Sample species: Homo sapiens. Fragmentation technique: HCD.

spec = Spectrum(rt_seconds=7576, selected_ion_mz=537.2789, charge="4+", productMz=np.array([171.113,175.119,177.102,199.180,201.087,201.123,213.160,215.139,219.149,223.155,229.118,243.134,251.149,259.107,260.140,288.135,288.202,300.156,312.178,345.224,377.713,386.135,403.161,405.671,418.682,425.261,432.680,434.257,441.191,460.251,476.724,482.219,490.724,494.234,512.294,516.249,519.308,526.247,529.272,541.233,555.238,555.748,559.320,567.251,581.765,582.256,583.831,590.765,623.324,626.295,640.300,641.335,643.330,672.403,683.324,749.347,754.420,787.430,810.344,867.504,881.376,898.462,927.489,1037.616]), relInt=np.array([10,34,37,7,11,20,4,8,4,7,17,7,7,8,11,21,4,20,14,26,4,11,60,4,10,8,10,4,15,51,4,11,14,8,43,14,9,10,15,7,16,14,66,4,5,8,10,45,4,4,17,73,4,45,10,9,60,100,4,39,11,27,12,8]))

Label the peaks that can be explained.
int(AV) 171.11, y1 175.12, int(EA) 201.09, int(SI) 201.12, int(VL) 213.16, int(LE-CO) 215.14, int(IH-CO) 223.16, int(VE) 229.12, int(LE) 243.13, int(IH) 251.15, int(EAV) 300.16, y2 312.18, y6^2+ 377.71, b7^2+ 405.67, y3 425.26, b8-NH3^2+ 432.68, y7^2+ 434.26, b8^2+ 441.19, b9^2+ 490.72, y4 512.29, y9^2+ 519.31, b5 567.25, b11-H2O^2+ 581.77, b11-NH3^2+ 582.26, y10^2+ 583.83, b11^2+ 590.77, y5-H2O 623.32, b12^2+ 640.30, y5 641.34, y6 754.42, b7 810.34, y7 867.50, b8 881.38, y9 1037.62

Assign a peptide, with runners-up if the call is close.
  HKDEGNEAVEAVLLESIHR (confidence 0.99)